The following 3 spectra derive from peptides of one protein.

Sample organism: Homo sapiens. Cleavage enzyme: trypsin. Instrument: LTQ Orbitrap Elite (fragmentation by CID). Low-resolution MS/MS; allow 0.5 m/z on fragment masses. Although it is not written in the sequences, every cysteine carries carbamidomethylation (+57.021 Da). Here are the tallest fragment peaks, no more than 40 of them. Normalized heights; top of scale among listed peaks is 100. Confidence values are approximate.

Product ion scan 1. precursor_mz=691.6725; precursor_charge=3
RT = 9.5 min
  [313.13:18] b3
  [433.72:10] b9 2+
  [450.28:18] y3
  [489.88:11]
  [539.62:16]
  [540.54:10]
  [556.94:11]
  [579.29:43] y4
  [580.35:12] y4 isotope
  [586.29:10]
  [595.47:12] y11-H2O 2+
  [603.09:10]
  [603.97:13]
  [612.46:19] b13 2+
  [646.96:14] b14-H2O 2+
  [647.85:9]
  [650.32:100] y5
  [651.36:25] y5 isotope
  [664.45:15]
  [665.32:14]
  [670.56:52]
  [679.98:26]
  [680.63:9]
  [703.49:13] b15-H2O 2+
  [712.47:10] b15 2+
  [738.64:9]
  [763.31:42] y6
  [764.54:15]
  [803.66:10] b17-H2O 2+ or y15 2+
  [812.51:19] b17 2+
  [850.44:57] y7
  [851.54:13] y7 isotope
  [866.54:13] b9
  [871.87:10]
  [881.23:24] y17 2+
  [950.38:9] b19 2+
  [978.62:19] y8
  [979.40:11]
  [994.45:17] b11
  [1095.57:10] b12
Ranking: {"PSKPGGNVEGATQSLAEQM(ox)R": "very strong"}

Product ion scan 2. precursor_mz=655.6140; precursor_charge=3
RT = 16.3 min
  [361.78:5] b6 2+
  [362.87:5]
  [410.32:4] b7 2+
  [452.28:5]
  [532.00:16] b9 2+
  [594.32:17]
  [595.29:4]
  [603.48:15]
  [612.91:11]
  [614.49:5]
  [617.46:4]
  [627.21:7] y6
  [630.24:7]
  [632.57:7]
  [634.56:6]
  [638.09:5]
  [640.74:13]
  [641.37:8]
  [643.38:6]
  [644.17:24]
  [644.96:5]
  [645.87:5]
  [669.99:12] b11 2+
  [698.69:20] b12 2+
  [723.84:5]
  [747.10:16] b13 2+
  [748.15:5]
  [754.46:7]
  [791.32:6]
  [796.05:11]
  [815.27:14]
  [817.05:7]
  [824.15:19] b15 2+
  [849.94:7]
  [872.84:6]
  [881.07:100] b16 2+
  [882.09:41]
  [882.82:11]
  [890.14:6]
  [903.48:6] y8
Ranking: {"HGHFGWPGWEM(ox)GPPGNW": "strong"}

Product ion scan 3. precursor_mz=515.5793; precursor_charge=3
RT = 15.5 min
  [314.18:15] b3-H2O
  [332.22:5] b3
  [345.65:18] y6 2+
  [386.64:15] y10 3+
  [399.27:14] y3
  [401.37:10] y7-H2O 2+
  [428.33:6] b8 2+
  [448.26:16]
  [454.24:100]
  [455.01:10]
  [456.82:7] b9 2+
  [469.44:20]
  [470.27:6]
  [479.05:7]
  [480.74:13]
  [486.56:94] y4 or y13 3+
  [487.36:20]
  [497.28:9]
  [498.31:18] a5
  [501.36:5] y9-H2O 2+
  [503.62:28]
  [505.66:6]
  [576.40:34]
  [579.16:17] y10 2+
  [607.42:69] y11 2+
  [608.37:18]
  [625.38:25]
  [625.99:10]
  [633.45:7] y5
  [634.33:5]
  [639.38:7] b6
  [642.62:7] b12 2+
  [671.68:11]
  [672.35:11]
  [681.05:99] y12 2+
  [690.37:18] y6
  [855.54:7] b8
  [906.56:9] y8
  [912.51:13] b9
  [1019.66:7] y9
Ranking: {"SPFGHLSEGFSHSR": "very strong"}

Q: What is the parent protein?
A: Sequestosome-1 (SQSTM1, Q13501).

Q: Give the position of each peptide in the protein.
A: SPFGHLSEGFSHSR (170-183), HGHFGWPGWEMGPPGNW (190-206), PSKPGGNVEGATQSLAEQMR (293-312).

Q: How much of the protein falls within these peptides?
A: A total of 51 of 440 residues (12%).